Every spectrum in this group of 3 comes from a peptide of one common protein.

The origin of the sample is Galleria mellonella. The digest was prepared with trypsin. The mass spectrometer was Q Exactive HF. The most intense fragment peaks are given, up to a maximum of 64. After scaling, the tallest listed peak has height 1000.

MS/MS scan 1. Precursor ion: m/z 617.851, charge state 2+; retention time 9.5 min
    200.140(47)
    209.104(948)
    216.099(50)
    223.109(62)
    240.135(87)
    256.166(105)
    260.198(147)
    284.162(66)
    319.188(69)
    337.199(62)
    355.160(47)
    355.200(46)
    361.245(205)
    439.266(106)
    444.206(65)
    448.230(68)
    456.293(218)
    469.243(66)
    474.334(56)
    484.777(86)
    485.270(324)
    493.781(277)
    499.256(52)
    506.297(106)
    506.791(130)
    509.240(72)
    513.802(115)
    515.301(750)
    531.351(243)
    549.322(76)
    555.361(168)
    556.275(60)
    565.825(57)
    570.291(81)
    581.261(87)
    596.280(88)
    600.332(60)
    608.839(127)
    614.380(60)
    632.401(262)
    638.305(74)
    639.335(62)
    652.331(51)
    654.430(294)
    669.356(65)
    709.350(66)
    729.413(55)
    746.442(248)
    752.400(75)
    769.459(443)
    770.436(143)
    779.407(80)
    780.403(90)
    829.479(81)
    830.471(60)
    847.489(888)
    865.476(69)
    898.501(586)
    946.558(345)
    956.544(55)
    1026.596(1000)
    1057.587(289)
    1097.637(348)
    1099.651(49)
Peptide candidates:
1. HAKEDVVPALR, very strong
Peak assignments:
y4	456.29
y5	555.36
y6	654.43
y7	769.46
y8	898.50
y9	1026.60
y9++	513.80
y10	1097.64
y10++	549.32
b2	209.10
b3	337.20
b7	779.41
y4-NH3	439.27
b3-H2O	319.19
b4-H2O	448.23
precursor-H2O++	608.84
int. AK	200.14

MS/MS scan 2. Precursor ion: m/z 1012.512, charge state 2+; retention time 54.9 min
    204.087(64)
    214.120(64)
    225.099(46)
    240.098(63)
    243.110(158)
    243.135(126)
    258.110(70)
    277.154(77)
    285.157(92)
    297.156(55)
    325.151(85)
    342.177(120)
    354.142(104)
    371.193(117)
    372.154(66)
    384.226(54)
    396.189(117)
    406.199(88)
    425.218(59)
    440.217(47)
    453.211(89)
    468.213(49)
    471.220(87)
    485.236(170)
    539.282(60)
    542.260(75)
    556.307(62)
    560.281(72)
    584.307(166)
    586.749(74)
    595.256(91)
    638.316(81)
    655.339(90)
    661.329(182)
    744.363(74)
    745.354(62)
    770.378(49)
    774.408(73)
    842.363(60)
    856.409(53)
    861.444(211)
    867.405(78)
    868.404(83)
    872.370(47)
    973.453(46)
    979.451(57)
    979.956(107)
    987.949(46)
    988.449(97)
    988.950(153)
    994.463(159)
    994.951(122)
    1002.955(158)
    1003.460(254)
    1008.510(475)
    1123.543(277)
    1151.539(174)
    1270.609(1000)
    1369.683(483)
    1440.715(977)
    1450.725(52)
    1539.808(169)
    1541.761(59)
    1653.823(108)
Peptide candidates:
1. IEQNVAVFDFSLTQQER, very strong
Peak assignments:
y4	560.28
y5	661.33
y6	774.41
y7	861.44
y8	1008.51
y9	1123.54
y10	1270.61
y11	1369.68
y12	1440.72
y14	1653.82
b2	243.14
b3	371.19
b4	485.24
b5	584.31
b6	655.34
b4-NH3	468.21
b6-NH3	638.32
a5	556.31
int. NV	214.12
int. EQ-H2O	240.10
int. QN	243.11
int. EQ	258.11
int. NVA	285.16
int. QNV	342.18
int. EQN-H2O	354.14
int. EQN	372.15
int. NVAV	384.23
int. EQNV	471.22

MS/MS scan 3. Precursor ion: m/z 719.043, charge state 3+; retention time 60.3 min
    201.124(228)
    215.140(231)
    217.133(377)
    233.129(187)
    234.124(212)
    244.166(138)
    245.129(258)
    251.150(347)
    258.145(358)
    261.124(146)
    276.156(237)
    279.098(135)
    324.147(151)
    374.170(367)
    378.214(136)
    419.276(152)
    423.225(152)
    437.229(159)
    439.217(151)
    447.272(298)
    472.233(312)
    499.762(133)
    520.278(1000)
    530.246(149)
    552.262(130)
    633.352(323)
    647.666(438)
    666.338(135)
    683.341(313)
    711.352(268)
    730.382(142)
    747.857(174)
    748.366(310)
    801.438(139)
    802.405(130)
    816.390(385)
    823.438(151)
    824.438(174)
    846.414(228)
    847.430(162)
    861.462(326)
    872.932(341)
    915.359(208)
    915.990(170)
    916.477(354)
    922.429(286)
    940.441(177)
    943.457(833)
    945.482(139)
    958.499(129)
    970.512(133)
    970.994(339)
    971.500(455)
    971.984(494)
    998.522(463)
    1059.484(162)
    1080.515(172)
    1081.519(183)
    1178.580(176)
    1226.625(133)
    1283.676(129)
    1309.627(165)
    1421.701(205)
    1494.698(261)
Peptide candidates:
1. TIPVLHWIDHPYYPFEK, very strong
Peak assignments:
y2	276.16
y3	423.23
y4	520.28
y5	683.34
y6	846.41
y7	943.46
y7++	472.23
y8	1080.52
y11	1494.70
y11++	747.86
y12++	816.39
y13++	872.93
y15++	970.99
y15+++	647.67
b2	215.14
y2-H2O	258.15
int. PFE	374.17
int. LHW	437.23
int. PVLH	447.27
int. HWID	552.26
int. PVLHW	633.35
y15++ M+1	971.50
y8 M+1	1081.52

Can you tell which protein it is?
Aldo-keto reductase AKR2E4-like (LOC113514035, A0ABM3N0R4).

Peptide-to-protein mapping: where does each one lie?
HAKEDVVPALR (117-127), IEQNVAVFDFSLTQQER (291-307), TIPVLHWIDHPYYPFEK (319-335).

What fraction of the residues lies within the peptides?
Sequence coverage: 45/338 residues, 13%.